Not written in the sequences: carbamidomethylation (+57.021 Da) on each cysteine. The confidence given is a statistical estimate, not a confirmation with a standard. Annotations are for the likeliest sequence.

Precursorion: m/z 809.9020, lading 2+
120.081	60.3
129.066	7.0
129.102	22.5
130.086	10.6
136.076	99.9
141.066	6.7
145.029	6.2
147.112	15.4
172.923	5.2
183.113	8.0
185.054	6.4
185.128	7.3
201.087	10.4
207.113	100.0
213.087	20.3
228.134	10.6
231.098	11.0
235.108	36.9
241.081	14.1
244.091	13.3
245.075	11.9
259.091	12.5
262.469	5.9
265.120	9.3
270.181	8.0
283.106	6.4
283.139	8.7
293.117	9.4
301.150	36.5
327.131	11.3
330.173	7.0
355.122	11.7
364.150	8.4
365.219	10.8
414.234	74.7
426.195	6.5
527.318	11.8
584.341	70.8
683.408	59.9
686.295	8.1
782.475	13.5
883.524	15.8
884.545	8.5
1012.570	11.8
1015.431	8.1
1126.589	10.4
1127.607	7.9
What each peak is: a2 207.11; Imm-Y 136.08; y4 414.23; y6 584.34; y7 683.41; b2 235.11; y3 301.15; y1-H2O 129.10; int ET-H2O 213.09; y9 883.52; y1 147.11; int EE-H2O 241.08; y8 782.48; int EN 244.09; int EE 259.09; y10 1012.57; y5 527.32; int ET 231.10; y1-NH3 130.09; y3-H2O 283.14; b3 364.15; int VGI 270.18
ID: AYEENETVVGIIN[Ammonia-loss]GK
Confidence: 75%

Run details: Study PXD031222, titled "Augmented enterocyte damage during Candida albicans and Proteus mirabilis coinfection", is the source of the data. Species listed for the study: Candida albicans and Proteus mirabilis HI4320. Recorded for this sample: strain: HI4320; medium: KBM cell culture medium; treatment: none (unconditioned medium); time: 5 h. Protein digestion was performed with trypsin. Acquisition instrument: Q Exactive HF.